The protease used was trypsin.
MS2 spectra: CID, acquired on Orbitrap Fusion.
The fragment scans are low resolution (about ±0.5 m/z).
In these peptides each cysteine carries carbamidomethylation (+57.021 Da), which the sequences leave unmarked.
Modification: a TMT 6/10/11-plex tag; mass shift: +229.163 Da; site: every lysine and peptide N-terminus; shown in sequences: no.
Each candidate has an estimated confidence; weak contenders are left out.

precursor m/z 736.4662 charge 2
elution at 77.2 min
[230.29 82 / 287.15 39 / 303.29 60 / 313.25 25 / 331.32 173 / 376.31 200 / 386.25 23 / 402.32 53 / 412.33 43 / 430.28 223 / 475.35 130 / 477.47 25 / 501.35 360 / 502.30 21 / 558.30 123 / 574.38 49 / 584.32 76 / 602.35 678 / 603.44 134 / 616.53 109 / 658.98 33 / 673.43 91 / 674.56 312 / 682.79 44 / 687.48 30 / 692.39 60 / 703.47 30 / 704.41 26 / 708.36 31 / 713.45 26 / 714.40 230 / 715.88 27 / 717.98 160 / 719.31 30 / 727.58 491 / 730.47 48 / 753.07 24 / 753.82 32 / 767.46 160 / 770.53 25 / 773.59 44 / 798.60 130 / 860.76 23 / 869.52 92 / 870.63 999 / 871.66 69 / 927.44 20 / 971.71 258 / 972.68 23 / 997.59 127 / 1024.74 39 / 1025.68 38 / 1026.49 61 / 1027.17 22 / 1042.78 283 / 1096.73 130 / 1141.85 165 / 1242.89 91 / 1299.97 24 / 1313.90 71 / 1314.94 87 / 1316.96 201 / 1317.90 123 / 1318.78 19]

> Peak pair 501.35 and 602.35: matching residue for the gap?
The residue matching the gap of 101.00 is threonine (T), residue mass 101.05.

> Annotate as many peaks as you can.
ion	m/z
a1	303.29
b1	331.32
y1	376.31
a2	402.32
b2-H2O	412.33
b2	430.28
y2	475.35
b3	501.35
b3 M+1	502.30
a4	574.38
b4-H2O	584.32
b4	602.35
y4	674.56
parent-H2O++	727.58
a6	770.53
y5	773.59
b6	798.60
b7	869.52
y6	870.63
y6 M+1	871.66
y7	971.71
y7 M+1	972.68
b8	997.59
y8-H2O	1024.74
y8	1042.78
b9	1096.73
y9	1141.85

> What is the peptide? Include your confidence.
TVATPVAQVK
Probability: 0.99

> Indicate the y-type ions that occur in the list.
y1, y2, y4, y5, y6, y7, y8 and y9.

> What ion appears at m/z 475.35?
m/z 475.35 is identified as y2, representing the last 2 residues (VK), charge 1+.

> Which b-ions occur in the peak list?
b1, b2, b3, b4, b6, b7, b8 and b9.

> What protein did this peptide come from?
Aldehyde dehydrogenase (PAPYR_6856, A0ABQ8UEA7), residues 205 to 214.